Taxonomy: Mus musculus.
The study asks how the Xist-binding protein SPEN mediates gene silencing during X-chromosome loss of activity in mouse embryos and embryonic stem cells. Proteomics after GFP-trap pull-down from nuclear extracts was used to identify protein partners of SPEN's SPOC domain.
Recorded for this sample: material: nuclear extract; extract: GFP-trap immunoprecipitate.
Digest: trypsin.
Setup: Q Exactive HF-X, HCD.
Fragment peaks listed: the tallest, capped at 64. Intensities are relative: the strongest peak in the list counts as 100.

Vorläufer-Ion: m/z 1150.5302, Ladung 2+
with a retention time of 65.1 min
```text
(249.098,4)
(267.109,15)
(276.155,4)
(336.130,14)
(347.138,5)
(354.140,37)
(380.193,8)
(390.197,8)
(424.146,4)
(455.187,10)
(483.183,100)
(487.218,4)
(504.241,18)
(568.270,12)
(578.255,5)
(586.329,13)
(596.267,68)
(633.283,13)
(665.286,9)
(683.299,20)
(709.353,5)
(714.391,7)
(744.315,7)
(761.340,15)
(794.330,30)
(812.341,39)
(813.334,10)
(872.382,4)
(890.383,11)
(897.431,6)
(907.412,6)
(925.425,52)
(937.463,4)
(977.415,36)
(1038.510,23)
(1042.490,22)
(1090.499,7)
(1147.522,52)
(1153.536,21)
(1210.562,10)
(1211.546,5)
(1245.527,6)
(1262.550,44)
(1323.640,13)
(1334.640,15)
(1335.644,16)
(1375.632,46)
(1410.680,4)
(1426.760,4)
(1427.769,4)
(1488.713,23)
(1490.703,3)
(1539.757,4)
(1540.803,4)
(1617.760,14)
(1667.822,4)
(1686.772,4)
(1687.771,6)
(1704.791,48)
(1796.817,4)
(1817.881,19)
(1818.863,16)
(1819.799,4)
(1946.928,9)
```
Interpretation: SEHEISEIIDGLSEQENNEK
Estimated probability: 99%
Modified residues: none
Formula: C94H150N26O41
Cleavages seen: 17 of 19
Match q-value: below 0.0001
From protein: Nuclear receptor corepressor 1 (Ncor1, Q60974)
Protein positions: 376-395
Species: Mus musculus
Measured neutral mass: 2299.046 Da
Order not shown by the fragments: S1-E2, E19-K20
Fragment annotation:
249.098: EH-H2O internal
267.109: EH internal
276.155: y2+
336.130: b3-H2O+
354.140: b3+
380.193: HEI internal
390.197: y3+
455.187: a4+
483.183: b4+
487.218: y4-NH3+
504.241: y4+
568.270: b10-H2O++
578.255: b5-H2O+
596.267: b5+
633.283: y5+
665.286: b6-H2O+
683.299: b6+
744.315: y6-NH3+
761.340: y6+
794.330: b7-H2O+
812.341: b7+
872.382: y7-H2O+
890.383: y7+
897.431: a8+
907.412: b8-H2O+
925.425: b8+
977.415: y8+
1038.510: b9+
1042.490: y18++
1090.499: y9+
1147.522: y10+
1153.536: b10+
1210.562: b11+
1245.527: y11-NH3+
1262.550: y11+
1323.640: b12+
1375.632: y12+
1410.680: b13+
1488.713: y13+
1617.760: y14+
1686.772: y15-H2O+
1687.771: y15-NH3+
1704.791: y15+
1796.817: b16+
1817.881: y16+
1946.928: y17+